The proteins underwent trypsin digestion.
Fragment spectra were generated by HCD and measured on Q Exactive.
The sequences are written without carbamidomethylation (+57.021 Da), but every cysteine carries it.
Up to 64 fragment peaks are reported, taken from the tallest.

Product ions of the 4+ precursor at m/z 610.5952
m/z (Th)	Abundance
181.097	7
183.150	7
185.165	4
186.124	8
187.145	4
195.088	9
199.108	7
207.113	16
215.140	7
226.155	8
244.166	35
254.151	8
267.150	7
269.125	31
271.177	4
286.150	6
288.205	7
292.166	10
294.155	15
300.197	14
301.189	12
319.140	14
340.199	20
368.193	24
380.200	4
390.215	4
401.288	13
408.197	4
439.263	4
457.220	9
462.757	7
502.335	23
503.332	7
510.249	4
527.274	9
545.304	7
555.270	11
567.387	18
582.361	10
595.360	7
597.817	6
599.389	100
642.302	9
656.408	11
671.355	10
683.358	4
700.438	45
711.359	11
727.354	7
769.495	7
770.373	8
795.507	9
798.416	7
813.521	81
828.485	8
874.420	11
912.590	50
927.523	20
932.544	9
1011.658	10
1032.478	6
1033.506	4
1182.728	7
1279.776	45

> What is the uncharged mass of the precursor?
2438.352 Da, from (m/z − 1.00728) × 4.

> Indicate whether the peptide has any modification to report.
The answer is no.

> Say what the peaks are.
| m/z | ion |
|---|---|
| 288.205 | y2 |
| 401.288 | y3 |
| 502.335 | y4 |
| 599.389 | y5 |
| 300.197 | y5++ |
| 700.438 | y6 |
| 813.521 | y7 |
| 912.590 | y8 |
| 1011.658 | y9 |
| 1182.728 | y11 |
| 1279.776 | y12 |
| 932.544 | y17++ |
| 271.177 | y2-NH3 |
| 582.361 | y5-NH3 |
| 795.507 | y7-H2O |
| 181.097 | int(TP-H2O) |
| 187.145 | int(LT-CO) |
| 195.088 | int(HG) |
| 199.108 | int(TP) |
| 215.140 | int(LT) |
| 226.155 | int(KP) |
| 269.125 | int(PGN) |
| 292.166 | int(YK) |
| 294.155 | int(VHG) |
| 319.140 | int(FGN) |
| 368.193 | int(PGNV) |
| 408.197 | int(GNVH) |
| 457.220 | int(HGVY) |

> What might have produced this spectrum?
- ASFGNVHGVYKPGNVVLTPTILR (99%)

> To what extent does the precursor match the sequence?
Calculated m/z: 610.5931; error: +3.4 ppm.